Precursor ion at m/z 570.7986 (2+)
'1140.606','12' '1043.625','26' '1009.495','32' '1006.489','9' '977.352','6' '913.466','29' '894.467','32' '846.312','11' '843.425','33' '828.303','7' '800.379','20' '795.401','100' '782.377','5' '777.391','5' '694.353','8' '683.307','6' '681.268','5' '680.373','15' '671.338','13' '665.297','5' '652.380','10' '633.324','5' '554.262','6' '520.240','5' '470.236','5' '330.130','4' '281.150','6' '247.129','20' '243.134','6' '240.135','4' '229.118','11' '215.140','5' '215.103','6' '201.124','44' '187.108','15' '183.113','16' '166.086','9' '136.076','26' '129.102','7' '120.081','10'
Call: TPRDPIDVDL
Assignment confidence: 99%
Mods: none | Monoisotopic mass: 1139.5823 Da | Matched intensity: 40% | Backbone bonds with an ion: 5 of 9 | From protein: Protein PML (PML, P29590) | Position in protein: 409-418 | Neutral mass: 1139.583 Da | Residues the ladder does not order: T1-D4, P5-I6
Peaks accounted for: 229.12: y2-H2O, 247.13: y2, 330.13: int. DVD, 470.24: b4, 652.38: a6, 680.37: b6, 694.35: int. PRDPID, 777.39: b7-H2O, 795.40: b7, 894.47: b8, 1009.50: b9

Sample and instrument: The sample comes from Homo sapiens. Experimental condition: material: primary tumor tissue (colon); clinical group: colorectal adenocarcinoma; extract: HLA class I peptides (W6/32 immunoprecipitation). Enzyme: none (no digestion step). Which instrument? Orbitrap Ascend.